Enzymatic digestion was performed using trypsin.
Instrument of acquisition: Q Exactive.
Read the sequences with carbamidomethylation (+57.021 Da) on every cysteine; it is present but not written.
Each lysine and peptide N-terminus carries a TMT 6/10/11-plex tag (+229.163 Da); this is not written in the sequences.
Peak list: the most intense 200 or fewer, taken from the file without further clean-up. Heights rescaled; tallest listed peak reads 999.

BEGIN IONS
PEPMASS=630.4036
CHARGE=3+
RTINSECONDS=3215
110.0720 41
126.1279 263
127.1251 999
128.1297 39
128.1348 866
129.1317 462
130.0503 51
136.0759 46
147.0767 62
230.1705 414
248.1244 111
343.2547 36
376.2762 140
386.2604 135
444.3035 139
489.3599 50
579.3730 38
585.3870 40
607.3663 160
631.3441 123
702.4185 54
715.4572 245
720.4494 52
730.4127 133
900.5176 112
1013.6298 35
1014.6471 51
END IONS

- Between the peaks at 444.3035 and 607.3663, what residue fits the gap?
  A difference of 163.0628 is observed; it matches tyrosine (Y), residue mass 163.0633.

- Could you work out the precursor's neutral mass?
  1888.189 Da, obtained as 3 × (m/z − 1.00728).

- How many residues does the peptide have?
  It contains 10 residues.

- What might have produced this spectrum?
  TLYIPKPEIK
Posterior probability: 0.98

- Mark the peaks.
  127.1251 → reporter
128.1348 → reporter
129.1317 → reporter
230.1705 → tag ion
126.1279 → reporter
715.4572 → y4
607.3663 → b3
376.2762 → y1
444.3035 → b2
720.4494 → b4
489.3599 → y2
136.0759 → immonium Y
585.3870 → y6++
128.1297 → reporter
579.3730 → a3

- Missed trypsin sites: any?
  None were missed.

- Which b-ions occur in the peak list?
  b2, b3 and b4.